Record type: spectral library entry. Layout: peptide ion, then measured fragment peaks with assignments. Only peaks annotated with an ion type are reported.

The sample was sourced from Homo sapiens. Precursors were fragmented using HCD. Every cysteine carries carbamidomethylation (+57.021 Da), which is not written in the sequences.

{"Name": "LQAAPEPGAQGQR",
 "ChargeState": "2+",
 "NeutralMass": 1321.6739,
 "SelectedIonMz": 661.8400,
 "mz": [175.118,200.102,214.154,225.123,227.102,242.149,271.139,296.159,313.186,356.229,357.188,360.197,367.196,384.223,470.235,505.756,596.296,713.367,842.410,922.442,939.462,1010.498,1081.536],
 "rel": [2,2,2,7,6,35,6,2,43,4,8,2,5,11,6,3,2,34,3,2,100,14,31],
 "ion": ["y_1","internal QA","a_2","b_2-NH3","internal PE","b_2","internal QAA","b_3-NH3","b_3","a_4","y_7(2+)","y_3","b_4-NH3","b_4","y_9(2+)","y_10(2+)","y_12-H2O(2+)","y_7","y_8","y_9-NH3","y_9","y_10","y_11"]}
Confidence: 90%

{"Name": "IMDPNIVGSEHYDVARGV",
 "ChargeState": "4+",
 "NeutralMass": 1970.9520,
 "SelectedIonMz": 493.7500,
 "mz": [110.073,136.076,184.109,185.093,212.104,213.087,217.138,245.133,251.168,325.188,327.131,360.160,458.742,501.324,538.281,566.779,571.256,586.289,586.781,595.291,598.339,635.824,636.314,644.826,684.345,701.368,758.389,806.917,899.448],
 "rel": [6,6,4,5,24,4,32,6,5,10,12,6,11,10,13,7,14,6,6,100,2,4,7,87,9,28,27,15,4],
 "ion": ["immonium H","immonium Y","internal PN-CO","internal DP-CO","internal PN","internal DP","a_2","b_2","y_5(2+)","internal PNI","internal DPN","b_3","y_8(2+)","y_5","y_15(3+)","y_10(2+)","b_5","y_11-H2O(2+)","y_11-NH3(2+)","y_11(2+)","y_6-H2O","y_12-H2O(2+)","y_12-NH3(2+)","y_12(2+)","b_6","y_13(2+)","y_14(2+)","y_15(2+)","b_16(2+)"]}
Confidence: 90%

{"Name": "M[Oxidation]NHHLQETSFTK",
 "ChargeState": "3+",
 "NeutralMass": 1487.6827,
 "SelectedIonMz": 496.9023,
 "mz": [120.081,129.102,130.086,147.113,230.150,242.150,248.160,249.123,251.150,252.109,275.125,318.144,335.146,336.155,389.177,395.228,399.144,411.703,453.697,472.203,482.260,495.216,504.221,508.207,519.176,536.203,538.732,545.780,583.308,585.286,614.309,649.287,694.342,712.351,777.346,823.384,840.409,953.493],
 "rel": [100,93,76,79,27,10,83,11,12,13,18,16,19,11,31,32,29,11,32,22,42,25,17,35,13,58,20,15,47,11,12,26,18,46,12,31,18,16],
 "ion": ["immonium F","y_1-H2O","y_1-NH3","y_1","y_2-H2O","internal LQ","y_2","internal FT","internal HL","internal NH","internal HH","internal TSF-H2O","b_3-CH4SO","internal TSF","b_6(2+)","y_3","b_3","y_7-H2O(2+)","b_7(2+)","b_4-CH4SO","y_4","b_8-H2O(2+)","b_8(2+)","a_4","b_4-NH3","b_4","b_9-H2O(2+)","y_9(2+)","y_5","b_5-CH4SO","y_10(2+)","b_5","y_6-H2O","y_6","b_6","y_7-NH3","y_7","y_8"]}
Confidence: 99%

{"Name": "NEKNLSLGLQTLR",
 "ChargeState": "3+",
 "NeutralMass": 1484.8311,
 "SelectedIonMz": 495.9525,
 "mz": [143.118,171.113,173.129,175.119,201.124,216.099,226.083,228.136,242.151,244.093,250.154,271.177,288.204,299.172,315.167,372.188,389.252,443.263,469.204,486.228,499.300,500.287,517.311,582.289,599.317,613.369,630.396,668.338,686.348,687.419,799.430,800.505,838.442,839.431,856.454,887.534],
 "rel": [17,9,6,17,3,5,5,2,3,7,3,2,10,2,2,2,46,5,3,4,18,16,99,4,9,7,25,15,20,100,5,21,4,4,18,3],
 "ion": ["internal LG-CO","internal LG","internal LS-CO","y_1","internal LS","a_2","b_2-H2O","internal NL","internal LQ","b_2","y_4-H2O(2+)","y_2-NH3","y_2","internal GLQ","internal NLS","b_3","y_3","internal KNLS","b_4-NH3","b_4","y_4-H2O","y_4-NH3","y_4","b_5-NH3","b_5","y_5-NH3","y_5","b_6-H2O","b_6","y_6","b_7","y_7","b_8-H2O","b_8-NH3","b_8","y_8"]}
Confidence: 99%